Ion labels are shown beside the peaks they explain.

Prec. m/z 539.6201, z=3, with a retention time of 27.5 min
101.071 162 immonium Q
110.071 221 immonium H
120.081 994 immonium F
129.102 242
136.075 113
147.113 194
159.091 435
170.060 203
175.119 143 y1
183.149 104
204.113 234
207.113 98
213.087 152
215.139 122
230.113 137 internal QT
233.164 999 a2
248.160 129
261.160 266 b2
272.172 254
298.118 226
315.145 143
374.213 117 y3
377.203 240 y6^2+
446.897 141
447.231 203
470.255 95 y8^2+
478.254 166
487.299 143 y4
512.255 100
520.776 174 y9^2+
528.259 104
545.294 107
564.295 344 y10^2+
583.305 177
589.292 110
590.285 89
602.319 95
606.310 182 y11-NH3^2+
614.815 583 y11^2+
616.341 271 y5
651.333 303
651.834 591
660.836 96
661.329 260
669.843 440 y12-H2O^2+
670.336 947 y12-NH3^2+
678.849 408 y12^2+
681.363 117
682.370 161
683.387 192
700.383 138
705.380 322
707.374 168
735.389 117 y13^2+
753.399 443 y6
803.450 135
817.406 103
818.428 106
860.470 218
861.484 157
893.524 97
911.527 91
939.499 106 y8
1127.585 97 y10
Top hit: FLQTSTSVHELAQR
Estimated confidence: 0.99
Modified residues: none; Formula: C70H113N21O23; Monoisotopic mass: 1615.8318 Da; Bond coverage: 11 of 13; Neutral mass: 1615.838 Da; Termini: one end was not made by the enzyme; Stretches of unproven order: S7-V8, A12-Q13

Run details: Conditions of this sample: run type: standard; material: synthetic tryptic peptide pool. Measured on Orbitrap Fusion ETD (HCD). The sample consists of synthetic peptides.